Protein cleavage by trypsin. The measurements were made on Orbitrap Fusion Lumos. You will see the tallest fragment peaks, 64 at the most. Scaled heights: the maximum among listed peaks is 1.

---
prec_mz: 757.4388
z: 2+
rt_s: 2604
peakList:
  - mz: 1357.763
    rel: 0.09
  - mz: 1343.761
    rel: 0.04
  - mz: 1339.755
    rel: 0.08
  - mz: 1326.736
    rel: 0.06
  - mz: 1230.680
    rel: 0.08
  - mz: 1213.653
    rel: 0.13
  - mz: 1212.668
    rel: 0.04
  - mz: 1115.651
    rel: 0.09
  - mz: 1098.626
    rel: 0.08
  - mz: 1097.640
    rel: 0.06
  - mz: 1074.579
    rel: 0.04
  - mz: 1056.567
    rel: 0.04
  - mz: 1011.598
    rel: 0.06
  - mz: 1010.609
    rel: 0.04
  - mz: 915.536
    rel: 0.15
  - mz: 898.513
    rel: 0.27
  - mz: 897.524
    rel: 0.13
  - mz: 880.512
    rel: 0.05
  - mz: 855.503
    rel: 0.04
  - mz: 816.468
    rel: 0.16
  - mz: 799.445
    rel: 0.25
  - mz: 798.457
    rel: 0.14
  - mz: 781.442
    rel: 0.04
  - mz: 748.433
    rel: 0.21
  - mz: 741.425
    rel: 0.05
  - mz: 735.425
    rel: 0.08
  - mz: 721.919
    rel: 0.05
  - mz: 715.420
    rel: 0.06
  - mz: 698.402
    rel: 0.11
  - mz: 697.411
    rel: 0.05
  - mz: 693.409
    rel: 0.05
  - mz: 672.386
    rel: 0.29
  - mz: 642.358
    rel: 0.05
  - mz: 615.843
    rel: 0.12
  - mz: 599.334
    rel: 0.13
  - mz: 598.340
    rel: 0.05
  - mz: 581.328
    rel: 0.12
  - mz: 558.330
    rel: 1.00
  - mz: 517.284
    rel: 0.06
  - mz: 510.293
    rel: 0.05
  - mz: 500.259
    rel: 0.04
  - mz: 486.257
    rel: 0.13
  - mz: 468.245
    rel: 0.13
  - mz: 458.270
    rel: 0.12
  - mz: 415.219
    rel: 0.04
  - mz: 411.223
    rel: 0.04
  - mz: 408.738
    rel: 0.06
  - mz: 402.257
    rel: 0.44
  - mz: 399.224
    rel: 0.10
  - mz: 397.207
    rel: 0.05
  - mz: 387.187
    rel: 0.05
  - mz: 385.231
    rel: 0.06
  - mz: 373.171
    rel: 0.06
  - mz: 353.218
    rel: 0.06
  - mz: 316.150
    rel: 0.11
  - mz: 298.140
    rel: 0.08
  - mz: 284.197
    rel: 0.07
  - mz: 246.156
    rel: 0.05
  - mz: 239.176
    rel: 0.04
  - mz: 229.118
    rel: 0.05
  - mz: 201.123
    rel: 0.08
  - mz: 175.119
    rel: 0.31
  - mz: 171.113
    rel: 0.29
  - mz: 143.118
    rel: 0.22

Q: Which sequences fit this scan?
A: AVLDSIVTVVDARR
How sure: 0.99

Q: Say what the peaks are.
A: a2 (143.12) | b2 (171.11) | y1 (175.12) | int. SI (201.12) | int. LD (229.12) | b3 (284.20) | int. LDS-H2O (298.14) | int. LDS (316.15) | y3-NH3 (385.23) | b4 (399.22) | y3 (402.26) | y7^2+ (408.74) | int. VLDS (415.22) | y8^2+ (458.27) | b5-H2O (468.25) | b5 (486.26) | y4-NH3 (500.26) | y4 (517.28) | y10^2+ (558.33) | b6-H2O (581.33) | y5-H2O (598.34) | b6 (599.33) | y11^2+ (615.84) | y12^2+ (672.39) | y6-H2O (697.41) | b7 (698.40) | y6 (715.42) | y13^2+ (721.92) | parent-H2O^2+ (748.43) | b8-H2O (781.44) | y7-H2O (798.46) | y7 (816.47) | b9-H2O (880.51) | y8-H2O (897.52) | y8 (915.54) | y9-H2O (1010.61) | y9-NH3 (1011.60) | y10-H2O (1097.64) | y10-NH3 (1098.63) | y10 (1115.65) | y11-H2O (1212.67) | y11-NH3 (1213.65) | y11 (1230.68) | y12-NH3 (1326.74) | b13 (1339.76) | y12 (1343.76)

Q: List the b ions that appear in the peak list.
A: b2, b3, b4, b5, b6, b7 and b13.